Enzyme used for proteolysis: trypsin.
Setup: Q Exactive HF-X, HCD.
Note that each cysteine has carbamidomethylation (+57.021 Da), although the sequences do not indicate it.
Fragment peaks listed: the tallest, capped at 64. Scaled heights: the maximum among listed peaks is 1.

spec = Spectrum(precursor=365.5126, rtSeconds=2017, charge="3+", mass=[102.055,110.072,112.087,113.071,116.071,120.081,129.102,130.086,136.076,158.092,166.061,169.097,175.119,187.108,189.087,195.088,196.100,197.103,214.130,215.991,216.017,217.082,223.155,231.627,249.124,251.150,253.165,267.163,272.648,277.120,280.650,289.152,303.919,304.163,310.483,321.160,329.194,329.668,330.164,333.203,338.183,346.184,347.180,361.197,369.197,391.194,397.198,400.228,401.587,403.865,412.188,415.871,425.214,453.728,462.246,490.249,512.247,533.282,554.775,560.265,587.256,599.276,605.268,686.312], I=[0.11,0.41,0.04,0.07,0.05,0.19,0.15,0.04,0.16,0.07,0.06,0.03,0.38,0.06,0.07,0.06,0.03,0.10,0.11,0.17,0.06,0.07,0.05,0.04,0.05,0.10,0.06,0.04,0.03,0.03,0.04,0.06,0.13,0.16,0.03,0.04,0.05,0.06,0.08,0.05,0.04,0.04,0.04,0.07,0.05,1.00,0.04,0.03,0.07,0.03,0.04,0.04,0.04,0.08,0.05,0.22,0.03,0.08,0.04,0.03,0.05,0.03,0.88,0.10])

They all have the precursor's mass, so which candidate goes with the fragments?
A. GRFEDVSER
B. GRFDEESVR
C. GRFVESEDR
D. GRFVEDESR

Pick A, GRFEDVSER. b and y ions matched in the spectrum: 7 for A, 4 for B, 3 for C and 5 for D.

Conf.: 0.99
Peak assignments: y1 (175.119); y2 (304.163); y3 (391.194); y3^2+ (196.100); b2 (214.130); b3 (361.197); b5 (605.268); y1-NH3 (158.092); b2-NH3 (197.103); b5-H2O (587.256); a3 (333.203); internal-VS-H2O (169.097); internal-VS (187.108); internal-SE-CO (189.087); internal-SE (217.082); internal-FE-CO (249.124); internal-FE (277.120); immonium E (102.055); immonium R-NH3 (112.087); immonium F (120.081)